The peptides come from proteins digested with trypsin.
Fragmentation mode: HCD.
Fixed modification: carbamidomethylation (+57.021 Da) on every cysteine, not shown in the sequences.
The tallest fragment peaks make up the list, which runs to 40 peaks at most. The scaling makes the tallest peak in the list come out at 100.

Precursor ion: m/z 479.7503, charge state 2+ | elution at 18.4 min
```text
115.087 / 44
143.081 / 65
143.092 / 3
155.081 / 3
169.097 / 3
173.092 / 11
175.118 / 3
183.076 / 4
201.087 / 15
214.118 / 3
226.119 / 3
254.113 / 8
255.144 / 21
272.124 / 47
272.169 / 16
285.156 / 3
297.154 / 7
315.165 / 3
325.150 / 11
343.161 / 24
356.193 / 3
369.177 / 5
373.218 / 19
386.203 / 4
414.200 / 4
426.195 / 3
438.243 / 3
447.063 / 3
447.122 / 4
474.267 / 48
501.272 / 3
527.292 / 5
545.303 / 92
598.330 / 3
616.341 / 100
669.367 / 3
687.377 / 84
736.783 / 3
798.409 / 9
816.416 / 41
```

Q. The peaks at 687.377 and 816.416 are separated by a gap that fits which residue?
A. A difference of 129.039 is observed; it matches glutamate (E), residue mass 129.043.

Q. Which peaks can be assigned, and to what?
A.
175.118: y1 +R
272.169: y2 +P
373.218: y3 +T
474.267: y4 +T
545.303: y5 +A
616.341: y6 +A
687.377: y7 +A
816.416: y8 +E
143.081: b2 +AA
272.124: b3 +E
343.161: b4 +A
414.200: b5 +A
255.144: y2-17
356.193: y3-17
527.292: y5-18
598.330: y6-18
669.367: y7-18
798.409: y8-18
254.113: b3-18
325.150: b4-18
115.087: a2
315.165: a4
386.203: a5
155.081: int(AT-18)
173.092: int(AT)
183.076: int(AE-18)
201.087: int(AE)
214.118: int(AAA)

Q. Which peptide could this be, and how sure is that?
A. AAEAAATTPR [almost certain]